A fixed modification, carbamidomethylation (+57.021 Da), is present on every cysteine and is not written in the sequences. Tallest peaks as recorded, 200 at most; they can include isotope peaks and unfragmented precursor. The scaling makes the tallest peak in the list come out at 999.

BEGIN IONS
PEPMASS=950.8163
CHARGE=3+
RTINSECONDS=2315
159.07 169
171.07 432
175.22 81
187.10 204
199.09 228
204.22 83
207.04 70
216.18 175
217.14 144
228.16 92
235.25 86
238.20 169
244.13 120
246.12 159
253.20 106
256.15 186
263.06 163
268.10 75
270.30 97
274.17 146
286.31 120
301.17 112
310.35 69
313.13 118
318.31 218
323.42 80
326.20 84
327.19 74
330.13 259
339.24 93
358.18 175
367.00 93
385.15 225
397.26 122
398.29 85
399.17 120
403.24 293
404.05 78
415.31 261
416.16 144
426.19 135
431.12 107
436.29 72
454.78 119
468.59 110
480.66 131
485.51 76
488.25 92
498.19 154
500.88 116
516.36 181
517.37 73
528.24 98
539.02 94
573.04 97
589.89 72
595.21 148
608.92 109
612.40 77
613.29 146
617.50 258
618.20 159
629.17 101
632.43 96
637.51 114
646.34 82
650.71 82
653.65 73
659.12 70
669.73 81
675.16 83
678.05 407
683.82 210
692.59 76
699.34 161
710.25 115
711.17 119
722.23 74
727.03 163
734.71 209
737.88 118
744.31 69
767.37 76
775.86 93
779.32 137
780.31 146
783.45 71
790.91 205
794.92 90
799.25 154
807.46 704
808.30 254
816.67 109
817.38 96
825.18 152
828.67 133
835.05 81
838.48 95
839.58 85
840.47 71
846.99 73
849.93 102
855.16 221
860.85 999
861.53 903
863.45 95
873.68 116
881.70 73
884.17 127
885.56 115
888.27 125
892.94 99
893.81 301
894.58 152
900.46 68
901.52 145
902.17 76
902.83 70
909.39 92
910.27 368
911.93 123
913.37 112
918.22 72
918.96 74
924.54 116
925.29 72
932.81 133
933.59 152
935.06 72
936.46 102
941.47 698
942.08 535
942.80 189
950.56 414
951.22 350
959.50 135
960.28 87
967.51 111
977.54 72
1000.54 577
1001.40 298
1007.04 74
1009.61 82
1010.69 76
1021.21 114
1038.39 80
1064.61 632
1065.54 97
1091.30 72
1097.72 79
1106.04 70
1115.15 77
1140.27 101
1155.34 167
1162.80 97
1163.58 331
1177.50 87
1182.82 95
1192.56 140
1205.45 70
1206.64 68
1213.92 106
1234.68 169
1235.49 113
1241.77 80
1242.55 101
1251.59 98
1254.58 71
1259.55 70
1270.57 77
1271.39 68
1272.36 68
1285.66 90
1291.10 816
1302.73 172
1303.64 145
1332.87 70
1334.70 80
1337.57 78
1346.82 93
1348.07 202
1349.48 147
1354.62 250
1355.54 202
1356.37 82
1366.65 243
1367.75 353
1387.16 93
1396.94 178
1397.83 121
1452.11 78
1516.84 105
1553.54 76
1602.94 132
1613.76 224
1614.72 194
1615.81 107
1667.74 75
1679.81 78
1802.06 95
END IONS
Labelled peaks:
  175.22 y1 +R
  246.12 y2 +A
  632.43 y5 +QEE
  1000.54 y9
  1234.68 y11 +PH
  1516.84 y15
  1613.76 y16 +P
  807.46 y16^2
  901.52 y18^2 +ST
  1163.58 y23^2
  1291.10 y26^2 +PTG
  860.85 y26^3
  893.81 y27^3 +V
  171.07 b2 +VA
  270.30 b3 +V
  933.59 b10
  744.31 b16^2
  1302.73 b27^2
  228.16 y2-18
  1001.40 y9 iso1
  1235.49 y11 iso1
  1614.72 y16 iso1
Best candidate: VAVPTGPTPLDSTPPGGAPHPLTGQEEAR selected as M+1 [tentative] or VAVPTGPTPLDSTPPGGAPHPLTGQ(deam)EEAR [speculative]

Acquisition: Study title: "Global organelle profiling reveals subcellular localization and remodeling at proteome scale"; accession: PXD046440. The study's record names Homo sapiens and Human coronavirus OC43. Conditions of this sample: strain: HEK293; material: cells. Cleaved with trypsin. Instrument and fragmentation method: Orbitrap Fusion Lumos, HCD. Expect fragment mass errors of up to 0.5 m/z.